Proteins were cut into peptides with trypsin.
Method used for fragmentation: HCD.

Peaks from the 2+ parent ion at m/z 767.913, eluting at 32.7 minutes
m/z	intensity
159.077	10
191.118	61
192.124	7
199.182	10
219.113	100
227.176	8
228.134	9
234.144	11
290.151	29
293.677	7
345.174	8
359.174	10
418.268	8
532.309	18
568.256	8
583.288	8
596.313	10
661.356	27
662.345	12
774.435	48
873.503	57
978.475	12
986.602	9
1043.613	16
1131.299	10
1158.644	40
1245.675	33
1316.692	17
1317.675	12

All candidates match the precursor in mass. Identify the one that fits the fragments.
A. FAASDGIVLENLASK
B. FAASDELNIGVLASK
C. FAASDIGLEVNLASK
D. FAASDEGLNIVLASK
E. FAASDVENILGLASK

Select A (FAASDGIVLENLASK). Matching b and y ions: 13 for A, 8 for B, 10 for C, 8 for D and 8 for E.

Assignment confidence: 99%
Peak annotations:
y2: 234.14
y4: 418.27
y5: 532.31
y6: 661.36
y7: 774.44
y8: 873.50
y9: 986.60
y10: 1043.61
y11: 1158.64
y12: 1245.68
y13: 1316.69
b2: 219.11
b3: 290.15
b4-H2O: 359.17
a2: 191.12
int AS: 159.08
int NL: 228.13
a2 iso1: 192.12